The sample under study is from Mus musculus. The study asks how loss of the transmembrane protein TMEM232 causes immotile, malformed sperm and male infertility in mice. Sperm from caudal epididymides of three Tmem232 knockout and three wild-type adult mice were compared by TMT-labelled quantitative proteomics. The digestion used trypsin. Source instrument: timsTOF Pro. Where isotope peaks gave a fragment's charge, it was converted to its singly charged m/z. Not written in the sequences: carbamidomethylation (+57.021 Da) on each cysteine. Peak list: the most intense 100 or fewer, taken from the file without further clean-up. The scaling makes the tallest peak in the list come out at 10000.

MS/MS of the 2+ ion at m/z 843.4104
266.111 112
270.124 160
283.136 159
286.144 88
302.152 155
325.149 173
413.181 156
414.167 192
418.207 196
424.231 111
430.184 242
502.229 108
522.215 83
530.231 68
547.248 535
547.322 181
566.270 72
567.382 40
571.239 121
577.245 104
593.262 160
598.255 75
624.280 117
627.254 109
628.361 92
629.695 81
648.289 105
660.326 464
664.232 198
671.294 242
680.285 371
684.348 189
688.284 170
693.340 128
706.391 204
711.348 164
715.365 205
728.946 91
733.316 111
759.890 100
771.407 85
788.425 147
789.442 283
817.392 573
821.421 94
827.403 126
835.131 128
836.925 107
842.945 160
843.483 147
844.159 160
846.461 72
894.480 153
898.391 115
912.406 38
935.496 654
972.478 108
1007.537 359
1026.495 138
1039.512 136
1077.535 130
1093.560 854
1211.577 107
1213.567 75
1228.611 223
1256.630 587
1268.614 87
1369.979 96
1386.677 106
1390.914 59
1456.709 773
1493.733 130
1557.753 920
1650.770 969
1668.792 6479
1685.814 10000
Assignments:
ion	m/z
y3 +NER	418.207
y4 +E	547.248
y5 +L	660.326
y6 +K	788.425
y7 +F	935.496
y9 +SA	1093.560
y10 +Y	1256.630
y11++ +E	693.340
y12 +A	1456.709
y13 +T	1557.753
b5	593.262
b6 +S	680.285
b8 +AF	898.391
b9 +K	1026.495
b11 +LE	1268.614
y4-NH3	530.231
y6-NH3	771.407
y11-H2O++	684.348
b3-H2O	283.136
b7-H2O	733.316
parent	1685.814
Candidate peptides:
  QTAEYSAFKLENER | 99%
Theoretical neutral mass: 1684.8057 Da | Intensity explained: 53% | Backbone bonds with an ion: 11 of 13 | From protein: Outer dense fiber protein 2 (Odf2, A3KGV1) | Protein positions: 497-510 | Protein's organism: Mus musculus | Measured neutral mass: 1684.806 Da | Residues the ladder does not order: N12-R14